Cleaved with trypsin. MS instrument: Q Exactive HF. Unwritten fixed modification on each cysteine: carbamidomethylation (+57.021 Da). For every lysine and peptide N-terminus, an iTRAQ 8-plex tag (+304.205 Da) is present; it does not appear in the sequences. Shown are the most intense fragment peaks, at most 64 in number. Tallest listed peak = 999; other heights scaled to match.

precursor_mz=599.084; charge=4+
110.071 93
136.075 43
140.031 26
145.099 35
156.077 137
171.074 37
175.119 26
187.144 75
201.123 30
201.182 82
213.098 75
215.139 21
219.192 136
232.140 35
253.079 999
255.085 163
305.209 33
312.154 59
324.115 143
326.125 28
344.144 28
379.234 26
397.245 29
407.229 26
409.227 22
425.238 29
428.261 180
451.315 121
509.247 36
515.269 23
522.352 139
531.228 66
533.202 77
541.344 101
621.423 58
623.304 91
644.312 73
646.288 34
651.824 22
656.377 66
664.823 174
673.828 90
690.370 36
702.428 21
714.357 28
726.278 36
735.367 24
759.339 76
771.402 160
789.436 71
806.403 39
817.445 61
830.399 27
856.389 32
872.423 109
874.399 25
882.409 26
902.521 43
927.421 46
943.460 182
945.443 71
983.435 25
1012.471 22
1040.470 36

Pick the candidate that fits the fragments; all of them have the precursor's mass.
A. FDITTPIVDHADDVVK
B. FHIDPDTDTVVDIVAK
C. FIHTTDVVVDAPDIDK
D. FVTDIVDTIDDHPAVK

Final answer: B, FHIDPDTDTVVDIVAK. Matched b and y ions by option: 1 for A, 10 for B, 2 for C and 2 for D.

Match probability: 99%
Annotated peaks:
110.071 imm. H
305.209 tag ion
409.227 b4(2+)
451.315 y1
515.269 b6(2+)
522.352 y2
621.423 y3
623.304 b8(2+)
664.823 b9-18(2+)
673.828 b9(2+)
702.428 b3
714.357 b10-18(2+)
817.445 b4
830.399 b12(2+)